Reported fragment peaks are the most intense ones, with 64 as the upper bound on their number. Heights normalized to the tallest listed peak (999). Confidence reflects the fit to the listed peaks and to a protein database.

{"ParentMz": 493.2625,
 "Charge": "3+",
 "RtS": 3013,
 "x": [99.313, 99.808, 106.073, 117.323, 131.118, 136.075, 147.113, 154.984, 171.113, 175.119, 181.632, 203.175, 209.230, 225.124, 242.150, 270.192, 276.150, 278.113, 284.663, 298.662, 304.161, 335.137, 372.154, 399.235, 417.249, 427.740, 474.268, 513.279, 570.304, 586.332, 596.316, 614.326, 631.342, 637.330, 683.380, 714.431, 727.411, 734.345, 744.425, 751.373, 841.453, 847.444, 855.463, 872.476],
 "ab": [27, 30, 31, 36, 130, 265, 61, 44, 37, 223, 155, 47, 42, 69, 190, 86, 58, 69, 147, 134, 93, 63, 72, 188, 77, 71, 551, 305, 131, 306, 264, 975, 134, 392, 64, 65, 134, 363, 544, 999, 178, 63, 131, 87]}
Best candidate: RLENTLNYGLER (confident, 99%)
Calculated mass: 1476.7685 Da; Backbone bonds with an ion: 10 of 11; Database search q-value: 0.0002; Neutral mass: 1476.766 Da; Peptide ends: one end was not made by the enzyme
Ion assignments: 136.08 immonium Y, 171.11 int. GL, 175.12 y1, 270.19 b2, 278.11 int. NY, 298.66 b5-H2O++, 304.16 y2, 335.14 int. NYG, 399.24 b3, 417.25 y3, 474.27 y4, 513.28 b4, 586.33 a5, 596.32 b5-H2O, 614.33 b5, 637.33 y5, 727.41 b6, 734.35 y6-NH3, 751.37 y6, 841.45 b7

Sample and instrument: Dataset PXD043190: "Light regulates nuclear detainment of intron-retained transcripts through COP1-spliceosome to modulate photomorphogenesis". Biological source: Arabidopsis thaliana. Recorded for this sample: genotype: DCS2 overexpression (YFP tag); treatment: immunoprecipitation bait DCS2 (YFP tag). Proteins were proteolysed with trypsin. The measurements used Orbitrap Fusion as the mass spectrometer and HCD for fragmentation.